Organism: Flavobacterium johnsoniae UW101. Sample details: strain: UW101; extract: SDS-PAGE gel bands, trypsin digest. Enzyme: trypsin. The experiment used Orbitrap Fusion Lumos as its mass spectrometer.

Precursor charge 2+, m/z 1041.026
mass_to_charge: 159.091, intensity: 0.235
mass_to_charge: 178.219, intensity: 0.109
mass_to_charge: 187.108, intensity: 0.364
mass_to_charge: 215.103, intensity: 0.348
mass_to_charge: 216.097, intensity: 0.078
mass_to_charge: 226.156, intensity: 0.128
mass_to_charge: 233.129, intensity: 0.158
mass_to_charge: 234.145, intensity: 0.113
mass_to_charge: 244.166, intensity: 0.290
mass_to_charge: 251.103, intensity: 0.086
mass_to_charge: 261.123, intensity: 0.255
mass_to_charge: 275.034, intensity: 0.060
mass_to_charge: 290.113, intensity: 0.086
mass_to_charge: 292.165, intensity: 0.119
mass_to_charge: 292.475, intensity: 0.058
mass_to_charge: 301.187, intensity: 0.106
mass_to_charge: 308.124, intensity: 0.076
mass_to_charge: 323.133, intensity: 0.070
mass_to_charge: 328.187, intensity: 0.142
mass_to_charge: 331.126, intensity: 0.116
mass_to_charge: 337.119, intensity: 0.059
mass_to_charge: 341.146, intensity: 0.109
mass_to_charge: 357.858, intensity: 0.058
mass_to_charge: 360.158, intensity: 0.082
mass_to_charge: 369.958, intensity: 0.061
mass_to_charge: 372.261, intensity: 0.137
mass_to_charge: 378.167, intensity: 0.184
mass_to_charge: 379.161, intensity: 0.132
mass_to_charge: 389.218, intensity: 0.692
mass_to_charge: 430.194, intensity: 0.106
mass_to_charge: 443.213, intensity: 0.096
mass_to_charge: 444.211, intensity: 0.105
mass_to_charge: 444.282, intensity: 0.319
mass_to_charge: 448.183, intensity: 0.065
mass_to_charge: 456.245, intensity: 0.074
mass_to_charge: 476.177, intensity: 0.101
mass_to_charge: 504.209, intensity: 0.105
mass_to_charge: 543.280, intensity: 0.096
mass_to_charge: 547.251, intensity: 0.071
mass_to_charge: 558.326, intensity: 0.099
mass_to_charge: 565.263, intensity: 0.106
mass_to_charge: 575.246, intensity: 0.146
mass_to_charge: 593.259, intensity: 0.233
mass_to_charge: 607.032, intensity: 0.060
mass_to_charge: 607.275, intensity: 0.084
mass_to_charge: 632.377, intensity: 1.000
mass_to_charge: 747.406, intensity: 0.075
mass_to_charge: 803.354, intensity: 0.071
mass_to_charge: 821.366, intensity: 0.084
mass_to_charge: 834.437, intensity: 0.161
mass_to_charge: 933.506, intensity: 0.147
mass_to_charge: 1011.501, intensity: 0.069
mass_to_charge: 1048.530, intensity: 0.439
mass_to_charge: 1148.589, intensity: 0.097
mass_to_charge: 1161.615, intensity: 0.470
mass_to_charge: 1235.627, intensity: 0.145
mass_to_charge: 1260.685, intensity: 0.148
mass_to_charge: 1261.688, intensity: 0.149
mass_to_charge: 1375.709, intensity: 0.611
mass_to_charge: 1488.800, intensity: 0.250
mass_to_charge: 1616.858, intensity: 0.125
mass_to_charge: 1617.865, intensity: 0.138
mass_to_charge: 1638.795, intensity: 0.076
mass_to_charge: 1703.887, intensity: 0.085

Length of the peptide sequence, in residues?
19 amino acid residues.

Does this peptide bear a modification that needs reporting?
No, nothing to report.

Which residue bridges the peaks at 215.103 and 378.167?
A gap of 163.064 fits tyrosine (Y), residue mass 163.063.

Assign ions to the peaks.
244.166 (y2 +PK), 372.261 (y3 +K), 632.377 (y5 +PY), 747.406 (y6 +D), 834.437 (y7 +S), 933.506 (y8 +V), 1048.530 (y9 +D), 1161.615 (y10 +I), 1260.685 (y11 +V), 1375.709 (y12 +D), 1488.800 (y13 +I), 1616.858 (y15 +GA), 1703.887 (y16 +S), 215.103 (b2 +DV), 378.167 (b3 +Y), 593.259 (b6 +SGA), 821.366 (b8 +ID), 226.156 (y2-H2O), 360.158 (b3-H2O), 504.209 (b5-H2O), 575.246 (b6-H2O), 803.354 (b8-H2O), 187.108 (a2), 565.263 (a6), 216.097 (internal-SGA), 233.129 (internal-PY-CO), 251.103 (internal-YS), 261.123 (internal-PY), 290.113 (internal-YSG-H2O), 292.165 (internal-YK), 308.124 (internal-YSG), 328.187 (internal-IDV), 379.161 (internal-YSGA), 389.218 (internal-PYK), 443.213 (internal-DVID), 1261.688 (y11+i), 1617.865 (y15+i)

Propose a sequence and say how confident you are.
DVYSGAIDVIDVSDPYKPK
ID confidence: 0.99
Other candidates: n/a

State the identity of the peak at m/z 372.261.
What appears at m/z 372.261 is y3, namely the last 3 residues (KPK), charge 1+.

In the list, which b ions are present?
b2, b3, b6 and b8.

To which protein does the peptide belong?
LVIVD repeat protein (Fjoh_2960, A5FFN4), residues 114 to 132.